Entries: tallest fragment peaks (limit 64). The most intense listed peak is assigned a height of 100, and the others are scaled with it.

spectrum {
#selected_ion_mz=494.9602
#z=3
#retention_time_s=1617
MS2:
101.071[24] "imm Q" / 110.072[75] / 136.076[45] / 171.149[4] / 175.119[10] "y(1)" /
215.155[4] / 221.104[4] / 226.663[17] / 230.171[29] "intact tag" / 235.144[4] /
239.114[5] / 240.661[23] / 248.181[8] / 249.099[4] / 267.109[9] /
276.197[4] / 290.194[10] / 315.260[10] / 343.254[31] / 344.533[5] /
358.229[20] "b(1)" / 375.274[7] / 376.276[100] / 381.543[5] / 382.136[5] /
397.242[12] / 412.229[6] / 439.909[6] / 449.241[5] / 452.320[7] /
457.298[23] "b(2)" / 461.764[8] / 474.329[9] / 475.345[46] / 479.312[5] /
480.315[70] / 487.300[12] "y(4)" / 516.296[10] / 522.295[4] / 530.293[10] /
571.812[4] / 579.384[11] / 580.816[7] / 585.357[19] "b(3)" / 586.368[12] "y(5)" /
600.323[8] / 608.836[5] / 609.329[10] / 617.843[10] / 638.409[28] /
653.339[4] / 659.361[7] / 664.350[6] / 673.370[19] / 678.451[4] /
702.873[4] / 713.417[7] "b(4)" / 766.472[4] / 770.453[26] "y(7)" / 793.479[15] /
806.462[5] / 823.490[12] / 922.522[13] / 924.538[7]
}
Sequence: (+229.16)-QVQQPSVAQLR (probable)
Mods: a TMT 6/10/11-plex tag on the N-terminus | Molecular formula: C61[13C]4H112N19[15N]O19 | Error: +4.8 ppm | Bonds covered: 7 of 10 | Measured neutral mass: 1481.859 Da | Residues the ladder does not order: P5-S6, A8-L10

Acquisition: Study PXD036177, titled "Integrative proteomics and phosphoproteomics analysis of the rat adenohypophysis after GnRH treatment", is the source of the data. Material from Rattus norvegicus was analysed. Recorded for this sample: material: adenohypophysis; multiplexed conditions: negative control and GnRH (gonadorelin) treated. The enzyme used for digestion was trypsin. MS instrument: Q Exactive HF | fragmentation: HCD.